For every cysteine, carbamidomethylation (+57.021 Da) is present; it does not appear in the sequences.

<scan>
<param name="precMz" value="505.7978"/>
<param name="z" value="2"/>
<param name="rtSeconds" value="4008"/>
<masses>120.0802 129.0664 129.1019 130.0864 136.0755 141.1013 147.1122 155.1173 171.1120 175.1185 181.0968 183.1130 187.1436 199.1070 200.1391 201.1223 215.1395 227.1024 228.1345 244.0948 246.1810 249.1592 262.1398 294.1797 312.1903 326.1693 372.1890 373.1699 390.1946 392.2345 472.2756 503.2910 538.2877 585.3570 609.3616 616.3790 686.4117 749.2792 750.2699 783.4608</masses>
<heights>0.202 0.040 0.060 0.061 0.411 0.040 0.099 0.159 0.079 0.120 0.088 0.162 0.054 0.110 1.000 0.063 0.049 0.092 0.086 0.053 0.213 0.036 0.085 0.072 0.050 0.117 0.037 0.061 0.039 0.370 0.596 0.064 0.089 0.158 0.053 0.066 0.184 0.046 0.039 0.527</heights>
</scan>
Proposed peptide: NLPTLPEVK, probability 99%
Modified residues: none; Monoisotopic mass: 1009.5808 Da; Cleavages seen: 6 of 8; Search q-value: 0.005; Organism: Homo sapiens; Termini: one end was not made by the enzyme; Residues the ladder does not order: N1-L2, P6-E7
Peak assignments: 129.1019 y1-H2O+; 130.0864 y1-NH3+; 147.1122 y1+; 171.1120 internal PT-CO; 181.0968 internal PT-H2O; 187.1436 internal TL-CO; 199.1070 internal PT; 200.1391 a2+; 215.1395 internal TL; 227.1024 internal PE; 228.1345 b2+; 246.1810 y2+; 294.1797 internal LPT-H2O; 312.1903 internal LPT; 326.1693 internal PEV; 392.2345 y7++; 472.2756 y4+; 538.2877 internal PTLPE; 585.3570 y5+; 686.4117 y6+; 783.4608 y7+

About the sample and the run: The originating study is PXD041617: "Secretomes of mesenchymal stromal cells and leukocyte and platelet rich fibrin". Sample origin: Homo sapiens. Recorded for this sample: material: L-PRF conditioned medium; extract: conditioned medium, 3 kDa ultrafiltration. Cleavage enzyme: trypsin. Fragmentation: HCD; instrument: LTQ Orbitrap Elite.